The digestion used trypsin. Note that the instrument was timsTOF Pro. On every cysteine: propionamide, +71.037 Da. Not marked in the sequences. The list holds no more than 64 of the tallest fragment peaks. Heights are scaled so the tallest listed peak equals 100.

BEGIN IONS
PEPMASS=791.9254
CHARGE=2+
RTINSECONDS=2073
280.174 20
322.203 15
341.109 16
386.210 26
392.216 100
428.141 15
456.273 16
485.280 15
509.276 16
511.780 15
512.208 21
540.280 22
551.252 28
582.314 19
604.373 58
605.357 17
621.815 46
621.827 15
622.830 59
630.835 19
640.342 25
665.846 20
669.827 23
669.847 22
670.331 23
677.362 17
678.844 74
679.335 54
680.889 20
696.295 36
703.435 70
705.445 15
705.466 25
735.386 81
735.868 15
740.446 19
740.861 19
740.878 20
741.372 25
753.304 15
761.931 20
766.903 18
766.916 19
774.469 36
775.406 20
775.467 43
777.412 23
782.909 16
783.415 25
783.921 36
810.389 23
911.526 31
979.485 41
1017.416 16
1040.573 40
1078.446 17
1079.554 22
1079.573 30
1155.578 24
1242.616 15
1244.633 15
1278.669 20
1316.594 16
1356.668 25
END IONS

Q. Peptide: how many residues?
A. Its length is 15 residues.

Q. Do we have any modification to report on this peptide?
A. None to report.

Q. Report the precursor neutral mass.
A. 1581.836 Da = 2 × (m/z − 1.00728).

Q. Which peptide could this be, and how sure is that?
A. {"ILNSDEHAVVISSAK": "99%"}

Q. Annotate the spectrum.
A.
  392.216 y4
  604.373 y6
  703.435 y7
  774.469 y8
  911.526 y9
  456.273 y9^2
  1040.573 y10
  1155.578 y11
  1242.616 y12
  621.815 y12^2
  1356.668 y13
  678.844 y13^2
  735.386 y14^2
  979.485 b9
  1278.669 b12
  511.780 y10-H2O^2
  669.827 y13-H2O^2
  670.331 y13-NH3^2
  630.835 b12-H2O^2
  782.909 prec-H2O^2
  783.415 prec-NH3^2
  783.921 prec-NH3^2 13C

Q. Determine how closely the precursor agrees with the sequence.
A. Calculated m/z: 791.9254; error: 0.0 ppm.

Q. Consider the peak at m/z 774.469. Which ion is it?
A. Ion y8 is the peak at m/z 774.469: the last 8 residues (AVVISSAK), charge 1+.